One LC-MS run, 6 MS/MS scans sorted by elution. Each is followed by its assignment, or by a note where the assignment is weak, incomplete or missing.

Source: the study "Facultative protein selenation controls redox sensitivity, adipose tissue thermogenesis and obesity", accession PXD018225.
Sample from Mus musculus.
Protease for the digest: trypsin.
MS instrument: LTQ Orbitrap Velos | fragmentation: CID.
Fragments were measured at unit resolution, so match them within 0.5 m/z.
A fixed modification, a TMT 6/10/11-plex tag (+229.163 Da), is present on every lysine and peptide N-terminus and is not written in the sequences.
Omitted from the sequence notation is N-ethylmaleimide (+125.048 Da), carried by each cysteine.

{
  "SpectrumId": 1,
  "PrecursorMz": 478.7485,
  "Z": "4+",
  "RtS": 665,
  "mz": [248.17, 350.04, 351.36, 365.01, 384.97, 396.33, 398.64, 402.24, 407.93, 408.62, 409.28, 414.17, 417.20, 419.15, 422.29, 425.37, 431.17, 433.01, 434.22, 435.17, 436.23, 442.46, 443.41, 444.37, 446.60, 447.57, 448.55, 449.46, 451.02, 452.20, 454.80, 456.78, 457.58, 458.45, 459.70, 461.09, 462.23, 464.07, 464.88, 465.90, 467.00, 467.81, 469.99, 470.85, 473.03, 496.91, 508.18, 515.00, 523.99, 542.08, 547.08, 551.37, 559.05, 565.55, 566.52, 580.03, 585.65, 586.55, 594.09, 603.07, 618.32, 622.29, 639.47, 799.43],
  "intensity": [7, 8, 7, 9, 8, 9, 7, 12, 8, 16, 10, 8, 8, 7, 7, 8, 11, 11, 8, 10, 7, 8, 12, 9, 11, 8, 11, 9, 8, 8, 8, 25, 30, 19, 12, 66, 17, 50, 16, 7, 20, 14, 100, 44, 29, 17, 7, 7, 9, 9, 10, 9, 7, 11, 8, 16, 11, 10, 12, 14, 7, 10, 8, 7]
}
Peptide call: not identified

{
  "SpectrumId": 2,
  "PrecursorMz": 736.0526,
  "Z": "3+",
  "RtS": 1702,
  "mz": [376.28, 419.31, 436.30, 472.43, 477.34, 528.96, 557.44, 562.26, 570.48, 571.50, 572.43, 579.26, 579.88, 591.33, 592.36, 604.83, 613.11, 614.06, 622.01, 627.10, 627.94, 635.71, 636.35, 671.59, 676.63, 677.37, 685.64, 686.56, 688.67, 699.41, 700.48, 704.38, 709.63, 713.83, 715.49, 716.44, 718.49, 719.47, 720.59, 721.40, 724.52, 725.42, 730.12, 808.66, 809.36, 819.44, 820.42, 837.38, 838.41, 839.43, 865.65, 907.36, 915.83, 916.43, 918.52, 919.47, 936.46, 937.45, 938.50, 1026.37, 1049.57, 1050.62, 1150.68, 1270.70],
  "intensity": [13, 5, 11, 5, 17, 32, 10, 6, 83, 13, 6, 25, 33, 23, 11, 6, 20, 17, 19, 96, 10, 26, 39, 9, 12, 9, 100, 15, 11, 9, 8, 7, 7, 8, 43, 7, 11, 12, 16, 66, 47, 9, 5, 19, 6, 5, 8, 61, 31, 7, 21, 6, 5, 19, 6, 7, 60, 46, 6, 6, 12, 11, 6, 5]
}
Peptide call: no confident match

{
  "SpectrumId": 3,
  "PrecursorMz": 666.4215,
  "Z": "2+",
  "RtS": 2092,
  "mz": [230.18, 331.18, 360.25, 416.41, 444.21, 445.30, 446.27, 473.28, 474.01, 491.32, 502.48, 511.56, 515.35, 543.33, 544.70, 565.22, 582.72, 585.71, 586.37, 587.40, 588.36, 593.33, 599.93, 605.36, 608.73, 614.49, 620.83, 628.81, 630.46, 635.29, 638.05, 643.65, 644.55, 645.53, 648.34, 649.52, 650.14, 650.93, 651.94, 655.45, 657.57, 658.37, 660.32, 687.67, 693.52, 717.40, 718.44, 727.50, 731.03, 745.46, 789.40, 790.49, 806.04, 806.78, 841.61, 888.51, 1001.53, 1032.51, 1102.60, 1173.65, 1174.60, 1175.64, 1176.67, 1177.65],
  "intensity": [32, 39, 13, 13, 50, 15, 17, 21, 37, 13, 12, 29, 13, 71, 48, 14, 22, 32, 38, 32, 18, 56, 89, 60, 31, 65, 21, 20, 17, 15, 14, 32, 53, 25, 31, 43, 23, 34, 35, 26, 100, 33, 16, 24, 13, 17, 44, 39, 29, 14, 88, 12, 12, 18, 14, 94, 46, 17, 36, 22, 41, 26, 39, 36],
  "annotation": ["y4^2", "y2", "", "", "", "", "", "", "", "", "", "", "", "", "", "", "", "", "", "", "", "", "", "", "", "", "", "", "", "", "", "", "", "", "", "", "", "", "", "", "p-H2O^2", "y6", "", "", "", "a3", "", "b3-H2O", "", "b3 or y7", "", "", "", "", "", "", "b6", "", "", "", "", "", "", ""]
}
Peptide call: KSAQAGRR
ID confidence: 0.50
Other contenders: n/a

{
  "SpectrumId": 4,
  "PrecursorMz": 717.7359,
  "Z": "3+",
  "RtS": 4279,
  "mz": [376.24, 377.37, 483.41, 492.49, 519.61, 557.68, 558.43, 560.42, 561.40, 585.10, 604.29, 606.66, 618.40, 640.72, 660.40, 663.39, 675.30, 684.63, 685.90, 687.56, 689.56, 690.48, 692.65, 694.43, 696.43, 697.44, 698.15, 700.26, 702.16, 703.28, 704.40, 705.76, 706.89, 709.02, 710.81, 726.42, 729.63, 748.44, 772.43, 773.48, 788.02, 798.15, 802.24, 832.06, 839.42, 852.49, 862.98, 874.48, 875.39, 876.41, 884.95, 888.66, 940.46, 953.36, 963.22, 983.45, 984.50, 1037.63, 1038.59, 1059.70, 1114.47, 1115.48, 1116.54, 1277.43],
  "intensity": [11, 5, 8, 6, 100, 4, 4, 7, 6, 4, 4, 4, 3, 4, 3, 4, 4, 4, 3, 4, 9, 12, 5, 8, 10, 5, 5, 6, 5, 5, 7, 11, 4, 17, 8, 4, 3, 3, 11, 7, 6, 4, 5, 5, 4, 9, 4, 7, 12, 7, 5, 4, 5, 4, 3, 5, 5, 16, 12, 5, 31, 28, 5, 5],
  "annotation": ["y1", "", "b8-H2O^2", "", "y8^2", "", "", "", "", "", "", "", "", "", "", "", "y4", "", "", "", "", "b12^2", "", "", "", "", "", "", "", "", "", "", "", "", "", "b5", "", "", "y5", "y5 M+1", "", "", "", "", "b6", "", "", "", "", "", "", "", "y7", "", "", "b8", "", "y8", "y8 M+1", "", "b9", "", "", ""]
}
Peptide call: GQPVDLSGMPPAPADLK
ID confidence: 0.90
Other contenders: n/a

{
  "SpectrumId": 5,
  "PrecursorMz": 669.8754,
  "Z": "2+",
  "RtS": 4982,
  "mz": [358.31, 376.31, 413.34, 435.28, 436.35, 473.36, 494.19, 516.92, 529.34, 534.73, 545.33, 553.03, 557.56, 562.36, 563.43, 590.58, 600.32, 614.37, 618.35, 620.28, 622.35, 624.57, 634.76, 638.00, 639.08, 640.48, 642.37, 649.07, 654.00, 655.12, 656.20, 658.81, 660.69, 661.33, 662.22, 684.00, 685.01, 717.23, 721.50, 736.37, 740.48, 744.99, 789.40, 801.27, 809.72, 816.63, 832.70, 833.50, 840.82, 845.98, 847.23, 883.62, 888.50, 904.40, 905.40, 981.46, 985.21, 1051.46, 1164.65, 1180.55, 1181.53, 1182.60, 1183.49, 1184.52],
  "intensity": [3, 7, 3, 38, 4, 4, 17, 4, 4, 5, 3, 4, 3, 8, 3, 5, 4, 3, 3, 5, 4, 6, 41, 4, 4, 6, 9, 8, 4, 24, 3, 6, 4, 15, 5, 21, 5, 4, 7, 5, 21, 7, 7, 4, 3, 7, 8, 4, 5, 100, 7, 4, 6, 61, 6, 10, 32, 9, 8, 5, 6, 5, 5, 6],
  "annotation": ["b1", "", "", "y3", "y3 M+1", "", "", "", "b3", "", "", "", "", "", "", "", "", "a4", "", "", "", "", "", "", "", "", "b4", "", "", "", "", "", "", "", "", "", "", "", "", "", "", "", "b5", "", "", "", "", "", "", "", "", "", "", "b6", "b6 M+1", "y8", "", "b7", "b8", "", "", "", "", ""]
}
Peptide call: QGNLFDFLR
ID confidence: 0.75
Other contenders: n/a

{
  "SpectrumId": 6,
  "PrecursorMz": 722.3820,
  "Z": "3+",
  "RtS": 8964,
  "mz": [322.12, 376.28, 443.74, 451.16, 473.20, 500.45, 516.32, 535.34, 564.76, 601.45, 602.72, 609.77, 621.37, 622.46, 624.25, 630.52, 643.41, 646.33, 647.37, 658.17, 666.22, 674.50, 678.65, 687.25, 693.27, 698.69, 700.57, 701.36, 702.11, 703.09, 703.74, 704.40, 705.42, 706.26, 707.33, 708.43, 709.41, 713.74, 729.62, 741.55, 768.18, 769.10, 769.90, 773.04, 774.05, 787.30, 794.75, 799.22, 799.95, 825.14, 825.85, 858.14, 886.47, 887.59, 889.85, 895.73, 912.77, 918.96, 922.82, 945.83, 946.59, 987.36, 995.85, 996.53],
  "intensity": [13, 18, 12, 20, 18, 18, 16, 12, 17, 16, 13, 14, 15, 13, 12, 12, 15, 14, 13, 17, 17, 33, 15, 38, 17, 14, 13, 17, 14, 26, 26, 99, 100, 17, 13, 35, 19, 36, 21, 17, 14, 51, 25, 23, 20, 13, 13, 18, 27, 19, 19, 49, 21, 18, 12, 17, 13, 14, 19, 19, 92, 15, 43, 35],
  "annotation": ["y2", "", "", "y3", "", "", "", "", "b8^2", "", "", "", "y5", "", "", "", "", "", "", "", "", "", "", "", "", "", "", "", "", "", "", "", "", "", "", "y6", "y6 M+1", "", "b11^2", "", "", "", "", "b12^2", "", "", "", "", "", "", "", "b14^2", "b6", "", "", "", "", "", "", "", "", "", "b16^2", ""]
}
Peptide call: SLEVEVLEDDVSAVEFR
ID confidence: 0.80
Other contenders: n/a